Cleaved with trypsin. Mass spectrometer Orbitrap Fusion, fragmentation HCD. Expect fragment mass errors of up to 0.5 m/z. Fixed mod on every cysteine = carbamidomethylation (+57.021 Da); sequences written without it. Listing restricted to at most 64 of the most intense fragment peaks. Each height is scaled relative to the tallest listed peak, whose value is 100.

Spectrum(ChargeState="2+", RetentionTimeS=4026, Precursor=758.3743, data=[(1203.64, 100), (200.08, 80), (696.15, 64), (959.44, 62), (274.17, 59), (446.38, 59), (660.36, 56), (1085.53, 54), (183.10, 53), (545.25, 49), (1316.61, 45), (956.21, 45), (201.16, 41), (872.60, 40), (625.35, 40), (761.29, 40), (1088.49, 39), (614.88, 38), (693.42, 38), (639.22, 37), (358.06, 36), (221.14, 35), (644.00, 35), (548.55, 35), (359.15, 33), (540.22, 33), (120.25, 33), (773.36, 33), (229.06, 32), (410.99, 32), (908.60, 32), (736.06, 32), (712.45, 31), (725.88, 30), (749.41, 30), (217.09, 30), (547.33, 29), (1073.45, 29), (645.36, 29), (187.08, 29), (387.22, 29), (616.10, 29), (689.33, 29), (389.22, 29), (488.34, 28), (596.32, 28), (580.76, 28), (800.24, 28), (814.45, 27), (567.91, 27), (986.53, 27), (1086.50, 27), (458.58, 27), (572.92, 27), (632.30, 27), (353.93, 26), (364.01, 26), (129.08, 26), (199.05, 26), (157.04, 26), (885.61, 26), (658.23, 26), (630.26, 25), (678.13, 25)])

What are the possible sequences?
{"AQIDEWLDVGDVR": "very high"}

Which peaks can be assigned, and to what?
274.17 [y2], 389.22 [y3], 446.38 [y4], 545.25 [y5], 660.36 [y6], 773.36 [y7], 387.22 [y7²⁺], 959.44 [y8], 1088.49 [y9], 1203.64 [y10], 1316.61 [y11], 200.08 [b2], 157.04 [y1-H2O], 183.10 [b2-NH3], 540.22 [b5-NH3], 749.41 [precursor-H2O²⁺]

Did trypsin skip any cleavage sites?
Missed cleavages: none.